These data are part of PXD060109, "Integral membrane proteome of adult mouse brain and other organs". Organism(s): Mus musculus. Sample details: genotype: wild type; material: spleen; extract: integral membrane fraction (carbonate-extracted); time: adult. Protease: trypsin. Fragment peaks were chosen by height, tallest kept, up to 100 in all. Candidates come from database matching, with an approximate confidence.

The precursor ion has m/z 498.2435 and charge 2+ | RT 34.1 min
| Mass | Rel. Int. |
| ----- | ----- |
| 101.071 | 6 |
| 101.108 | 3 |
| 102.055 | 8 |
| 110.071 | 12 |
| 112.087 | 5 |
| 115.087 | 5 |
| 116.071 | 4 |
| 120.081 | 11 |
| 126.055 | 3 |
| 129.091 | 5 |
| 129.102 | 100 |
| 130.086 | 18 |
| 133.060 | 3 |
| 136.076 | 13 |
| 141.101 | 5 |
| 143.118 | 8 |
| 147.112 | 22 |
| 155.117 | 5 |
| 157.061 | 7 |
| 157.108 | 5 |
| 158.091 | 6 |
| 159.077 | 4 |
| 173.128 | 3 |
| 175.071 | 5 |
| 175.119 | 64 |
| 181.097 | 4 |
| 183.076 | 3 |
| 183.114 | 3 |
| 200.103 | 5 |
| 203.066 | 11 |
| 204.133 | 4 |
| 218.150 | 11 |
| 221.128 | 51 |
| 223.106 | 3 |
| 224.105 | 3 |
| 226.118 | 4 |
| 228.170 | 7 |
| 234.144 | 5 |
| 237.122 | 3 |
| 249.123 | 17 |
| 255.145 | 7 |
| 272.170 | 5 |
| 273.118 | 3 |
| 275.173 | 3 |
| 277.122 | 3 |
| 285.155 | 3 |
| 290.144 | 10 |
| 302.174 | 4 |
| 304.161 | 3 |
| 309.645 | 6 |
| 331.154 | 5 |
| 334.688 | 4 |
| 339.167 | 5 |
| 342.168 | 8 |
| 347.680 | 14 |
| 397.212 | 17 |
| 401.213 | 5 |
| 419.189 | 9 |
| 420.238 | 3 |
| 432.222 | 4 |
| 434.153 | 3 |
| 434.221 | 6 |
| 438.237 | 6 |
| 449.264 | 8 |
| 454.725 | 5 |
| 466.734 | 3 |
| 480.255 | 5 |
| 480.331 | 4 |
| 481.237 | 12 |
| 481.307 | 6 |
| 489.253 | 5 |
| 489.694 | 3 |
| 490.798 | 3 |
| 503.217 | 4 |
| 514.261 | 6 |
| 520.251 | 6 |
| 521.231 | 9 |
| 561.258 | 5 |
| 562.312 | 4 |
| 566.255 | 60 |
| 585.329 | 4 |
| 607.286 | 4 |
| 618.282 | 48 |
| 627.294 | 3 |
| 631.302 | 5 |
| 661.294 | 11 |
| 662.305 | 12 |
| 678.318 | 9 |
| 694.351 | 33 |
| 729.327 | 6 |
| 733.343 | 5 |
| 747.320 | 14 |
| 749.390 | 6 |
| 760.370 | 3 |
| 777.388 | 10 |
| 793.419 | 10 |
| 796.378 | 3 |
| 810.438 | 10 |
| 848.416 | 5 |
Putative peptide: SDVKFEDR - almost certain
PTMs: none
Formula: C42H66N12O16
Precursor mass error: +0.5 ppm
Backbone bonds with an ion: 7 of 7
Protein match: Transmembrane 9 superfamily member 3 (Tm9sf3, Q9ET30)
Protein's organism: Mus musculus
Observed mass: 994.472 Da
Order not shown by the fragments: none
What each peak is:
y1: 175.119
y2: 290.144
y3: 419.189
y4: 566.255
y5: 694.351
y5 2+: 347.680
y6: 793.419
y6 2+: 397.212
y7 2+: 454.725
b2: 203.066
y1-H2O: 157.108
y1-NH3: 158.091
y2-NH3: 273.118
y5-NH3 2+: 339.167
a2: 175.071
imm. K: 101.108
imm. E: 102.055
imm. R-NH3: 112.087
imm. F: 120.081